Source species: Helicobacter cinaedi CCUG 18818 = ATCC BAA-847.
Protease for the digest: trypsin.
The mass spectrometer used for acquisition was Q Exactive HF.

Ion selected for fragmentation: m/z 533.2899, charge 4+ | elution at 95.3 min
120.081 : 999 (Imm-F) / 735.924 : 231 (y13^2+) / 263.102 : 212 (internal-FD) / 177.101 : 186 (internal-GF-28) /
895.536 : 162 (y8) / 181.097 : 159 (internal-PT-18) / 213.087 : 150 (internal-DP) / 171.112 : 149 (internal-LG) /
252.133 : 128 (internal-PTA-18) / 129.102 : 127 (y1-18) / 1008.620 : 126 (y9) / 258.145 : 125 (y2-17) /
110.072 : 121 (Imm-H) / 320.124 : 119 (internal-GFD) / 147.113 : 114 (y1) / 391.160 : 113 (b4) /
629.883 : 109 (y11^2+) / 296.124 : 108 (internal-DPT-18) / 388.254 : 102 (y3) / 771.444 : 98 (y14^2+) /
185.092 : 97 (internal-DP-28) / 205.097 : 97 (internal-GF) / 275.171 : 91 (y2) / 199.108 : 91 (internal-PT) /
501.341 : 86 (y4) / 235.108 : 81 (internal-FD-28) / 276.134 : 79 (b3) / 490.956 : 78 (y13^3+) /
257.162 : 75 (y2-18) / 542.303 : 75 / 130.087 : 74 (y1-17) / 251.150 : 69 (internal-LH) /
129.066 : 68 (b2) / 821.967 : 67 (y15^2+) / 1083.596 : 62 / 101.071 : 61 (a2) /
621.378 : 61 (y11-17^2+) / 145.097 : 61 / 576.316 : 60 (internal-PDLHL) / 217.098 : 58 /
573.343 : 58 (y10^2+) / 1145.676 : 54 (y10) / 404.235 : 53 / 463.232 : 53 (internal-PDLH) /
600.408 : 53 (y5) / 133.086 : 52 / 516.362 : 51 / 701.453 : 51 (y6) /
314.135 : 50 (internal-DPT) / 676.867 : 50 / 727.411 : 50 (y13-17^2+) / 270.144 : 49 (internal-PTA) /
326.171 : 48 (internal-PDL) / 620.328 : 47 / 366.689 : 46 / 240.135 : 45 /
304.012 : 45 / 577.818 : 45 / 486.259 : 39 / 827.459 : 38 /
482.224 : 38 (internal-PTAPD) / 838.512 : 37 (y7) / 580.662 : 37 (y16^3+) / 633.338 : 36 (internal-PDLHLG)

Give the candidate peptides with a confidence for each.
AGFDPTAPDLHLGHTVLLQK
Match probability: 99%

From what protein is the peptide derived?
Tyrosine--tRNA ligase (tyrS, A0AAI8MLB8), residues 41 to 60.

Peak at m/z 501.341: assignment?
The ion y4 accounts for m/z 501.341: the last 4 residues (LLQK), charge 1+.